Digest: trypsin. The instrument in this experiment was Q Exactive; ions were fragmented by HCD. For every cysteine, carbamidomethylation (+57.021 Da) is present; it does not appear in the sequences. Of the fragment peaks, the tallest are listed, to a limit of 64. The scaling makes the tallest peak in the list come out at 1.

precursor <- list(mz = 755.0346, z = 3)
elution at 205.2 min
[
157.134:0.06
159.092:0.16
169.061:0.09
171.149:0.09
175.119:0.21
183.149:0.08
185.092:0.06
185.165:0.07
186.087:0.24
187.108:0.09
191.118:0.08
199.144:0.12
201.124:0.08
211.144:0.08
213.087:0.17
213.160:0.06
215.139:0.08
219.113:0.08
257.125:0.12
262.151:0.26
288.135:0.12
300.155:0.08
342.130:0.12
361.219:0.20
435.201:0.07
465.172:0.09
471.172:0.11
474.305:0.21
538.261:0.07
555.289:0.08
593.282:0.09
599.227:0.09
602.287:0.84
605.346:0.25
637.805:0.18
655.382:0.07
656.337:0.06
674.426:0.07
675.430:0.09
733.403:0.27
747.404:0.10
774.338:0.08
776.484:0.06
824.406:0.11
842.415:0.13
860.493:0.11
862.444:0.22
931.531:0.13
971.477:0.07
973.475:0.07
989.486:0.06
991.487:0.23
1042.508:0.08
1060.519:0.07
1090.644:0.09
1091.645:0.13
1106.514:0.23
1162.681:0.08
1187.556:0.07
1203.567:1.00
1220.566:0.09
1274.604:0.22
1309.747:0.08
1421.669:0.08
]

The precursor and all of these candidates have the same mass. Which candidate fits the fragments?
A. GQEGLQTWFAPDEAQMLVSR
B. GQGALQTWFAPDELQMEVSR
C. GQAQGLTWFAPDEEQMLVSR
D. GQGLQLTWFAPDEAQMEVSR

C

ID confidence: very high
Explained peaks:
159.09 imm(W)
169.06 b2-17
175.12 y1
185.09 internal-PD-28
185.17 internal-LV-28
186.09 b2
187.11 internal-VS
191.12 internal-FA-28
213.09 internal-PD
213.16 internal-LV
215.14 internal-LT
219.11 internal-FA
257.13 b3
262.15 y2
288.14 internal-TW
342.13 internal-PDE
361.22 y3
435.20 internal-TWF
471.17 internal-PDEE
474.31 y4
538.26 b6-17
555.29 b6
593.28 y10-18^2
599.23 internal-PDEEQ
602.29 y10^2
605.35 y5
637.81 y11^2
656.34 b7
733.40 y6
824.41 b8-18
842.42 b8
862.44 y7
971.48 b9-18
973.48 y8-18
989.49 b9
991.49 y8
1042.51 b10-18
1060.52 b10
1106.51 y9
1203.57 y10
1274.60 y11
1421.67 y12